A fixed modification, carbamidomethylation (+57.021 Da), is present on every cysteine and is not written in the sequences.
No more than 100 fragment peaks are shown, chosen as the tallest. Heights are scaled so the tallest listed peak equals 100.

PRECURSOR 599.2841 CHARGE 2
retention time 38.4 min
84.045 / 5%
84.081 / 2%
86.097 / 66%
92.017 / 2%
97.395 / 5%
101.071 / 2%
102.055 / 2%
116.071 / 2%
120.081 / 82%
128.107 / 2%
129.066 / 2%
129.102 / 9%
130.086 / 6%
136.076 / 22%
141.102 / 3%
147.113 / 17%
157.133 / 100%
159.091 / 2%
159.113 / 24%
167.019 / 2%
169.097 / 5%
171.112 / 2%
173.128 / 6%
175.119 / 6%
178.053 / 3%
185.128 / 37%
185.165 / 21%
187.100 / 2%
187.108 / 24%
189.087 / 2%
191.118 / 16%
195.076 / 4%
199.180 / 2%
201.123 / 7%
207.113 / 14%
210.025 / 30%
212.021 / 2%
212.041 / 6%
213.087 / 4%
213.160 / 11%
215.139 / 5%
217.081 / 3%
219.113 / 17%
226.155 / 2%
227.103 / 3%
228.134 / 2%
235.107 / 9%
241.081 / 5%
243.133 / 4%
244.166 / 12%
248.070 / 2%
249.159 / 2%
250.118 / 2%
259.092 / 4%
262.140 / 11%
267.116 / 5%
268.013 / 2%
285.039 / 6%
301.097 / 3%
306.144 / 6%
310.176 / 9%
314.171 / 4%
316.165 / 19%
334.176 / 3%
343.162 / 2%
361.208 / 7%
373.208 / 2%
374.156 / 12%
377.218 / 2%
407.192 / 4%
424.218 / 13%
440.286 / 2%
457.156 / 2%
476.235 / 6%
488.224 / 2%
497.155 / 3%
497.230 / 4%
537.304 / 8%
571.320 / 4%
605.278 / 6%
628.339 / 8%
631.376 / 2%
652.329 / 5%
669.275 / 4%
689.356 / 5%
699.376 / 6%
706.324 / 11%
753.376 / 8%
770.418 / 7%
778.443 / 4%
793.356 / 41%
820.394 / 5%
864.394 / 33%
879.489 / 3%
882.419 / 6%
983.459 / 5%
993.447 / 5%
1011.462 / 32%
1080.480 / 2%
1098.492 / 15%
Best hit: VSFASTEDVDK - 99%
Modifications: none
Theoretical neutral mass: 1196.5561 Da
Protein match: 10-formyltetrahydrofolate dehydrogenase (PLOB_00020368, A0ABN8RGF8)
Protein positions: 480-490
Protein's organism: Porites lobata
Neutral mass: 1196.554 Da
Ion assignments: 84.045 = imm(E-H2O), 84.081 = imm(K-NH3), 102.055 = imm(E), 120.081 = imm(F), 129.102 = y1-H2O, 130.086 = y1-NH3, 147.113 = y1, 159.113 = a2, 169.097 = b2-H2O, 187.108 = b2, 262.140 = y2, 306.144 = internal SFA, 316.165 = b3-H2O, 334.176 = b3, 361.208 = y3, 407.192 = internal FAST, 476.235 = y4, 497.230 = y9-H2O++, 605.278 = y5, 706.324 = y6, 793.356 = y7, 864.394 = y8, 993.447 = y9-H2O, 1011.462 = y9, 1080.480 = y10-H2O, 1098.492 = y10

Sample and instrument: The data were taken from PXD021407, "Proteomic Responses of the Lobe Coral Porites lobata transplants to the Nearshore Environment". Organism(s): Porites lobata. Sample conditions: material: coral fragment; extract: host S9 post-mitochondrial protein fraction, tryptic digest. The proteins underwent trypsin digestion. Setup: Q Exactive, HCD.